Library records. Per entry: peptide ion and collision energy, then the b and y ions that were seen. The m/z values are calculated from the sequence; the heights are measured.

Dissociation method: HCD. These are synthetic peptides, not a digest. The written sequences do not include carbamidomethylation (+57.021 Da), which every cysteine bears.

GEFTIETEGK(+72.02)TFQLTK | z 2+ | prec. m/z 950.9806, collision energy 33
x=147.113 y=16 = y1
x=187.071 y=34 = b2
x=248.160 y=27 = y2
x=334.140 y=30 = b3
x=361.245 y=25 = y3
x=435.187 y=43 = b4
x=489.303 y=29 = y4
x=497.782 y=1 = y8 2+
x=548.271 y=5 = b5
x=636.372 y=34 = y5
x=677.314 y=3 = b6
x=737.419 y=46 = y6
x=778.362 y=2 = b7
x=907.404 y=2 = b8
x=937.535 y=15 = y7
x=994.557 y=77 = y8
x=1123.599 y=40 = y9
x=1224.647 y=83 = y10
x=1353.690 y=100 = y11
x=1466.774 y=29 = y12
x=1567.821 y=12 = y13

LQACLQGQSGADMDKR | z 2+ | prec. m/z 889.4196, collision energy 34
x=175.119 y=38 = y1
x=242.150 y=69 = b2
x=303.214 y=100 = y2
x=313.187 y=23 = b3
x=473.218 y=21 = b4
x=549.281 y=31 = y4
x=768.848 y=11 = y14 2+
x=792.367 y=25 = y7
x=879.399 y=26 = y8
x=1064.479 y=83 = y10
x=1192.537 y=52 = y11
x=1305.622 y=29 = y12
x=1465.652 y=12 = y13
x=1536.689 y=34 = y14

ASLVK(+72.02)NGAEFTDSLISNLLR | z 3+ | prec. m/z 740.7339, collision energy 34
x=159.076 y=2 = b2
x=175.119 y=27 = y1
x=272.160 y=18 = b3
x=288.203 y=11 = y2
x=371.229 y=13 = b4
x=401.287 y=6 = y3
x=515.330 y=22 = y4
x=571.345 y=9 = b5
x=602.362 y=96 = y5
x=685.388 y=4 = b6
x=715.446 y=100 = y6
x=742.409 y=4 = b7
x=813.446 y=6 = b8
x=828.530 y=19 = y7
x=915.562 y=32 = y8
x=942.489 y=16 = b9
x=1030.589 y=25 = y9
x=1089.557 y=4 = b10
x=1131.637 y=13 = y10
x=1278.705 y=8 = y11

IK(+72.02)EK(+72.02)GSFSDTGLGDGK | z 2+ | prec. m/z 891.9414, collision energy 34
x=147.113 y=7 = y1
x=204.134 y=30 = y2
x=314.207 y=85 = b2
x=319.161 y=14 = y3
x=376.183 y=40 = y4
x=443.250 y=46 = b3
x=489.267 y=16 = y5
x=546.288 y=40 = y6
x=643.366 y=7 = b4
x=647.336 y=57 = y7
x=700.388 y=3 = b5
x=762.363 y=17 = y8
x=835.399 y=6 = y15 2+
x=849.395 y=41 = y9
x=996.463 y=31 = y10
x=1083.495 y=27 = y11
x=1140.517 y=100 = y12
x=1340.633 y=42 = y13
x=1469.675 y=52 = y14
x=1669.792 y=3 = y15

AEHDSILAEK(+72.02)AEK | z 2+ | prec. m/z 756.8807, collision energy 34
x=147.113 y=32 = y1
x=201.087 y=11 = b2
x=276.155 y=17 = y2
x=338.146 y=51 = b3
x=347.193 y=31 = y3
x=453.173 y=41 = b4
x=540.205 y=36 = b5
x=547.309 y=47 = y4
x=653.289 y=28 = b6
x=656.841 y=100 = y11 2+
x=676.351 y=29 = y5
x=721.362 y=4 = y12 2+
x=747.388 y=53 = y6
x=766.373 y=35 = b7
x=837.410 y=15 = b8
x=860.472 y=71 = y7
x=966.453 y=21 = b9
x=973.556 y=29 = y8
x=1060.589 y=73 = y9
x=1166.569 y=14 = b10
x=1175.615 y=87 = y10
x=1237.606 y=8 = b11
x=1312.674 y=12 = y11
x=1366.649 y=4 = b12

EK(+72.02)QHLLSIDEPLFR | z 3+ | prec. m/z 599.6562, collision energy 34
x=175.119 y=25 = y1
x=266.666 y=22 = y4 2+
x=298.145 y=3 = b4 2+
x=322.187 y=13 = y2
x=330.166 y=3 = b2
x=354.687 y=4 = b5 2+
x=411.229 y=2 = b6 2+
x=435.271 y=17 = y3
x=454.745 y=2 = b7 2+
x=458.225 y=4 = b3
x=532.324 y=100 = y4
x=568.801 y=1 = b9 2+
x=595.283 y=23 = b4
x=661.367 y=41 = y5
x=708.367 y=18 = b5
x=776.394 y=66 = y6
x=821.452 y=11 = b6
x=889.478 y=12 = y7
x=908.484 y=12 = b7
x=976.510 y=31 = y8
x=1089.594 y=8 = y9
x=1136.595 y=4 = b9
x=1202.678 y=2 = y10
x=1265.637 y=1 = b10